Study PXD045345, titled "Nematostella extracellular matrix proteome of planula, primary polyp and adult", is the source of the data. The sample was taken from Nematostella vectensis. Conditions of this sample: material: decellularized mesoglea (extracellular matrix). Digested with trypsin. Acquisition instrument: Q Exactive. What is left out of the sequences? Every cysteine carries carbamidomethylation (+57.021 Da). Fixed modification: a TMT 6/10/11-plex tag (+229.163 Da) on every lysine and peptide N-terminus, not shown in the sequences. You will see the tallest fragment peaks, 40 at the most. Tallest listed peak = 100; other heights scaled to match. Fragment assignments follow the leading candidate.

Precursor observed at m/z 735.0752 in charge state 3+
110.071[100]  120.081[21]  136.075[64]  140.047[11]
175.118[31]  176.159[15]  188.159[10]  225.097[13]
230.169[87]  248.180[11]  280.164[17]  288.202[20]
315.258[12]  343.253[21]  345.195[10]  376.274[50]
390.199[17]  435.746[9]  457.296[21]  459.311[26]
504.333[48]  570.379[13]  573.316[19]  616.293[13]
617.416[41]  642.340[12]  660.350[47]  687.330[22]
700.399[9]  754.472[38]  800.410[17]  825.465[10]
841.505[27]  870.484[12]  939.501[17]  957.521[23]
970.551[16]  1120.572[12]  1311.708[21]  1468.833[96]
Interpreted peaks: 110.07 immonium H | 136.08 immonium Y | 225.10 int(SH) | 230.17 intact tag | 376.27 y1 | 504.33 y2 | 573.32 b4 | 617.42 y3 | 642.34 b5-H2O | 660.35 b5 | 754.47 y4 | 841.51 y5 | 870.48 b7 | 939.50 b8-H2O | 957.52 b8 | 970.55 y6 | 1120.57 b9
Sequence: SQGASPLSYLESHLQK [near certain]
Modified residues: only the fixed ones | Molecular formula: C92[13C]8H161N23[15N]2O30 | Calculated mass: 2202.2050 Da | Intensity explained: 58% | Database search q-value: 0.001 | Species: Nematostella vectensis | Termini: one end was not made by the enzyme | Stretches of unproven order: S1-A4, P6-L7